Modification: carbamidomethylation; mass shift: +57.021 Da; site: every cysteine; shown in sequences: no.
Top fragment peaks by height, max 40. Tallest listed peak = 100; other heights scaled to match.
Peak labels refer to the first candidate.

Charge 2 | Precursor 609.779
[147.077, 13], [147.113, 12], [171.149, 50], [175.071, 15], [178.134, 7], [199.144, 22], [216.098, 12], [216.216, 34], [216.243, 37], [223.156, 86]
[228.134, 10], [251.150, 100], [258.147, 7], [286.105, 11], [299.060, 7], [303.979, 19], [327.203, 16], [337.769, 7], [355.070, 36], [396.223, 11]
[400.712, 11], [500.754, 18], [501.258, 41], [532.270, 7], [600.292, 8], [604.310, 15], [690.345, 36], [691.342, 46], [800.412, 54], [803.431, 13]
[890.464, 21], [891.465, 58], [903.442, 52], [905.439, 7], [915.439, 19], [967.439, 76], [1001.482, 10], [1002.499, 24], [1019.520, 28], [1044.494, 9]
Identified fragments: 800.412 (y7), 501.258 (y4-NH3), 915.439 (y8), 175.071 (b2), 147.077 (a2), 147.113 (y1), 286.105 (b3-H2O), 400.712 (y7 2+), 1044.494 (y9)
Proposed peptide: SSEDPNAEEIK
Conf.: 90%
Mods: none
Elemental formula: C49H79N13O23
Matched intensity: 17%
Backbone bonds with an ion: 4 of 10
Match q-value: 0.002
From protein: Lipid droplet-associated hydrolase (LDAH, A0AAA9SI10)
Location: 136-146
Taxon: Bos taurus
Order not shown by the fragments: P5-I10
Probable second peptide in the scan: VVQSISAQQEK, charge 2, m/z 608.83; its peaks: 199.144 (b2), 327.203 (b3), 532.270 (y4), 690.345 (y6), 803.431 (y7)

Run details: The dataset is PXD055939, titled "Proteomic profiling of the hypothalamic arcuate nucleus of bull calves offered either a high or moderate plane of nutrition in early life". Source species: Bos taurus. Conditions of this sample: material: hypothalamic arcuate nucleus. For digestion, trypsin was used. Fragment spectra were generated by HCD and measured on Q Exactive HF.